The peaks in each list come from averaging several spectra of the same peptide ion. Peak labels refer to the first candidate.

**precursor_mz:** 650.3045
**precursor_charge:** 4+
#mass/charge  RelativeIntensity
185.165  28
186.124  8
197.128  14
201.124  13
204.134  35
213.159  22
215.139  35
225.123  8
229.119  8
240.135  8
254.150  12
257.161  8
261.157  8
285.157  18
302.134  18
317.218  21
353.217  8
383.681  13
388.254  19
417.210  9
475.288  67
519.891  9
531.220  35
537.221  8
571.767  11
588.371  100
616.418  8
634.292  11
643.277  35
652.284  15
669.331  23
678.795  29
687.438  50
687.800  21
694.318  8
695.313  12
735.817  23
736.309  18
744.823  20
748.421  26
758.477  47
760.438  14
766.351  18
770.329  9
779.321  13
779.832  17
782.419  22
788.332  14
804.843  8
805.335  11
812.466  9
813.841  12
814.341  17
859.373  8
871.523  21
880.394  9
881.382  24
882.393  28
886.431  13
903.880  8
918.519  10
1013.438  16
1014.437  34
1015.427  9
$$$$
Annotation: 204.134 -> y(2)+ | 317.218 -> y(3)+ | 388.254 -> y(4)+ | 475.288 -> y(5)+ | 588.371 -> y(6)+ | 687.438 -> y(7)+ | 758.477 -> y(8)+ | 186.124 -> y(2)-H2O+ | 788.332 -> b(14)-H2O++
Top hit: [Carbamidomethyl]-EIGYVHSDMGFDANSC[Carbamidomethyl]AVLSAIGK - 0.30; or EIGYVHSDM[Carbamidomethyl]GFDANSC[Carbamidomethyl]AVLSAIGK - 0.30; or EIGYVH[Carbamidomethyl]SDMGFDANSC[Carbamidomethyl]AVLSAIGK - 0.15; or EIGYVHSDMGFD[Carbamidomethyl]ANSC[Carbamidomethyl]AVLSAIGK - 0.15
The peaks do not settle the modification site.
Species: Escherichia coli

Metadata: The sample derives from Escherichia coli. MS/MS fragmentation: HCD.